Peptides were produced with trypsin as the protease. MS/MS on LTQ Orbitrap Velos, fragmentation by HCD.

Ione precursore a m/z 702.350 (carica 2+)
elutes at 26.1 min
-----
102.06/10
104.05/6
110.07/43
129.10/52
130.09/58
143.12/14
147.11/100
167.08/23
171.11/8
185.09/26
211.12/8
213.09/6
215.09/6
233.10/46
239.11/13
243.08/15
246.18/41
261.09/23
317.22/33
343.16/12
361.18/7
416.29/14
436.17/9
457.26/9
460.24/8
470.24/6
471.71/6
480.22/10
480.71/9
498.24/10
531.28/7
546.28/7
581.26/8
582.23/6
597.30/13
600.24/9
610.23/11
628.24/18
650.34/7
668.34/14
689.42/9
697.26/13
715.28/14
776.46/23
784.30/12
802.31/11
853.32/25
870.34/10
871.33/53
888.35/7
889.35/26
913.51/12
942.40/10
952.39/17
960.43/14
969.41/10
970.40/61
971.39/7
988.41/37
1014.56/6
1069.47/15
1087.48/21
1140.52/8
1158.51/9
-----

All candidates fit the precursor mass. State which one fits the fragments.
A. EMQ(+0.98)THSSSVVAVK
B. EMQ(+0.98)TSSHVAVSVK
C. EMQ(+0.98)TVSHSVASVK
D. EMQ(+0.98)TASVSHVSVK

EMQ(+0.98)THSSSVVAVK, option A.

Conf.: strong
Peak labels: 147.11: y1 | 246.18: y2 | 317.22: y3 | 416.29: y4 | 689.42: y7 | 776.46: y8 | 913.51: y9 | 457.26: y9++ | 1014.56: y10 | 261.09: b2 | 628.24: b5 | 715.28: b6 | 802.31: b7 | 889.35: b8 | 988.41: b9 | 1087.48: b10 | 1158.51: b11 | 129.10: y1-H2O | 130.09: y1-NH3 | 243.08: b2-H2O | 610.23: b5-H2O | 697.26: b6-H2O | 784.30: b7-H2O | 871.33: b8-H2O | 436.17: b8-H2O++ | 970.40: b9-H2O | 971.39: b9-NH3 | 1069.47: b10-H2O | 1140.52: b11-H2O | 102.06: a1 | 233.10: a2 | 600.24: a5 | 960.43: a9 | 143.12: internal VA-CO | 171.11: internal VA | 211.12: internal TH-CO | 239.11: internal TH | 361.18: internal SSSV | 104.05: immonium M | 110.07: immonium H